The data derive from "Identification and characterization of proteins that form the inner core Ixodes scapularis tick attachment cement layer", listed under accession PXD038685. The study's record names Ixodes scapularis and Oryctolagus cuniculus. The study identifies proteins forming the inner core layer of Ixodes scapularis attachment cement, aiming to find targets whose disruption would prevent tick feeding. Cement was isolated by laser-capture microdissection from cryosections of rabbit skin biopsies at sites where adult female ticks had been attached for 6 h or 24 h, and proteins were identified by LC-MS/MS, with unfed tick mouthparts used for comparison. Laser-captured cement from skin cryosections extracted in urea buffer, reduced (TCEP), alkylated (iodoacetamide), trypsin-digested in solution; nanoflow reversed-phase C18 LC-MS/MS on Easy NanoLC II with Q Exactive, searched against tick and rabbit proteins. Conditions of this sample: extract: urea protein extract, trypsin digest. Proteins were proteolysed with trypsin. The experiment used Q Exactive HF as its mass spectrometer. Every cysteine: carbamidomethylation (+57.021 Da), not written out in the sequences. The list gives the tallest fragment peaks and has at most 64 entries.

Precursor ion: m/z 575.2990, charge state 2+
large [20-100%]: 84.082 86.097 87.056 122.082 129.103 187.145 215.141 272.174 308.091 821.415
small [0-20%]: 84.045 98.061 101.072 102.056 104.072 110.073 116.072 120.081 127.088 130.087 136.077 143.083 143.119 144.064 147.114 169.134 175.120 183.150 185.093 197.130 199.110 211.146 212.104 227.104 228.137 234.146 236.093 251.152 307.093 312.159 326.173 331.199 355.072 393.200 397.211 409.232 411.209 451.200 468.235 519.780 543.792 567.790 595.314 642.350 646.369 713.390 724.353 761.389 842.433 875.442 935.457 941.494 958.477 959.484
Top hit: TLNPEWHPR, almost certain
Calculated monoisotopic mass: 1148.5727 Da
Precursor error: +9.3 ppm
Backbone bonds with an ion: 7 of 8
Measured neutral mass: 1148.583 Da
Peptide ends: one end was not made by the enzyme
Order taken from the database: T1-L2
Assigned peaks: a_2+ 187.145, b_2+ 215.141, imm L/I 86.097, y_6+ 821.415, y_2+ 272.174, imm N 87.056, y_4+ 595.314, y_1+ 175.120, y_6++ 411.209, b_2-H2O+ 197.130, imm H 110.073, y_3+ 409.232, y_7+ 935.457, imm E-H2O 84.045, imm E 102.056, y_5+ 724.353, y_7++ 468.235, b_3-NH3+ 312.159